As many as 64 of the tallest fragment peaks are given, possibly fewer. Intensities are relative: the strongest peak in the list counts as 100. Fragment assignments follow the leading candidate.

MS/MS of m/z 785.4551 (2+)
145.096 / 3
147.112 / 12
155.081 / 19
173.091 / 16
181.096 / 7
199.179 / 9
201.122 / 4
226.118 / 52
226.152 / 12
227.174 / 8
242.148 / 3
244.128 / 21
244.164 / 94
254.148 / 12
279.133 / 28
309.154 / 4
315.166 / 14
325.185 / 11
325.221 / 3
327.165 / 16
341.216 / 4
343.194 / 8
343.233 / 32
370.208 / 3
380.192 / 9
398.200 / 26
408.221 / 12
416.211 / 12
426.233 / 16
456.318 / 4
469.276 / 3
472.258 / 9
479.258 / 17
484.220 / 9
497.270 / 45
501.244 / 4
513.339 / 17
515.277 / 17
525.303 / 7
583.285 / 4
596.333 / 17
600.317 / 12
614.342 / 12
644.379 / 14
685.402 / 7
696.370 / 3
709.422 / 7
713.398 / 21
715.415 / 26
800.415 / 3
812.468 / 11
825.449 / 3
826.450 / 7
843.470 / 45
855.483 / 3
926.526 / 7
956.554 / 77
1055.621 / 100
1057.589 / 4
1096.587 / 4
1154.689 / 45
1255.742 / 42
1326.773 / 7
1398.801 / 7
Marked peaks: y1 +K 147.112 | y2 +P 244.164 | y3 +V 343.233 | y4 +L 456.318 | y5 +G 513.339 | y6 +M 644.379 | y7 +A 715.415 | y8 +Q 843.470 | y9 +L 956.554 | y10 +V 1055.621 | y11 +V 1154.689 | y12 +T 1255.742 | y13 +A 1326.773 | b2 +AT 173.091 | b3 +A 244.128 | b4 +A 315.166 | b5 +T 416.211 | b6 +V 515.277 | b7 +V 614.342 | b9 +LQ 855.483 | b10 +A 926.526 | y2-H2O 226.152 | y3-H2O 325.221 | y8-NH3 826.450 | b2-H2O 155.081 | b3-H2O 226.118 | b5-H2O 398.200 | b6-H2O 497.270 | b7-H2O 596.333 | b8-H2O 709.422 | b12-H2O 1096.587 | a2 145.096 | internal TV 201.122 | internal LQ 242.148 | internal VLQ 341.216 | internal AATV 343.194
Ranked matches:
- ATAATVVLQAMGLVPK | high
PTMs: none
Monoisotopic mass: 1568.8960 Da
Explained intensity: 76%
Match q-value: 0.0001
Species: Homo sapiens
Neutral mass: 1568.896 Da
Order not fixed by the main ion series: A1-T2

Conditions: Species sampled: Homo sapiens. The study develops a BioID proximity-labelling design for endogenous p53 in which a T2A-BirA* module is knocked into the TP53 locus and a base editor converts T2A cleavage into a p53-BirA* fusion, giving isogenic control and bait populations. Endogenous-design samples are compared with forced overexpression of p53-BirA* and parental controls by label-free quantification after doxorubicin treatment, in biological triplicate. Experimental condition: strain: HCT116; material: cells; treatment: doxorubicin and biotin; dose: doxorubicin 1 µM; biotin 50 µM; time: 24 h; medium: McCoy's 5A with dialyzed FBS; extract: streptavidin enrichment of biotinylated proteins. Proteins were digested with trypsin. The data come from Q Exactive. The software merged each recognised isotope cluster into one peak at charge 1.